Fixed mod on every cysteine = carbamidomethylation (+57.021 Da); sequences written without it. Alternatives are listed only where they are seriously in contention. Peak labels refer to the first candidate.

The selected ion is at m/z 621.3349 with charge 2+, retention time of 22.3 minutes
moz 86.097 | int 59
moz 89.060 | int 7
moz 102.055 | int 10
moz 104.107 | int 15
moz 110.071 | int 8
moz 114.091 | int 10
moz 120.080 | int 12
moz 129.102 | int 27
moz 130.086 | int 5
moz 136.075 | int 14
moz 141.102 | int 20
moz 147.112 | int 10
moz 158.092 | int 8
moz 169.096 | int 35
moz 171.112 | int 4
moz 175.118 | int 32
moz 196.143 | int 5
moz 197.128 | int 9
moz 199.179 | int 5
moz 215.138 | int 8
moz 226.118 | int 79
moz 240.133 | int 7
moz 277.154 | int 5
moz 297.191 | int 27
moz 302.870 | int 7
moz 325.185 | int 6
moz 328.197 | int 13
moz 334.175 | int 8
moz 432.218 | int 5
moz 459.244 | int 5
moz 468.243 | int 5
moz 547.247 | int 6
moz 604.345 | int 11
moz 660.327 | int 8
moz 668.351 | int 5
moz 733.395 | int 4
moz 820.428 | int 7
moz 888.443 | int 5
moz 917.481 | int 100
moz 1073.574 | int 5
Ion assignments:
mz,ion
175.118,y1
733.395,y6
820.428,y7
917.481,y8
459.244,y8++
1073.574,y10
169.096,b2
226.118,b3
325.185,b4
158.092,y1-NH3
141.102,a2
297.191,a4
197.128,int(VP)
215.138,int(IT)
86.097,immonium L/I
Call: (+26)-AAGVPSASITWR (85%)
Error: -0.9 ppm
Backbone bonds with an ion: 6 of 11
Protein's organism: Mus musculus
Measured neutral mass: 1240.655 Da
Order taken from the database: A1-A2, A7-W11

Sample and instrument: The sample was prepared from Mus musculus. Sample details: genotype: wild type; treatment: anti-MCCA antibody pull-down. Digestion enzyme: trypsin. Acquisition details: instrument Q Exactive, fragmentation HCD.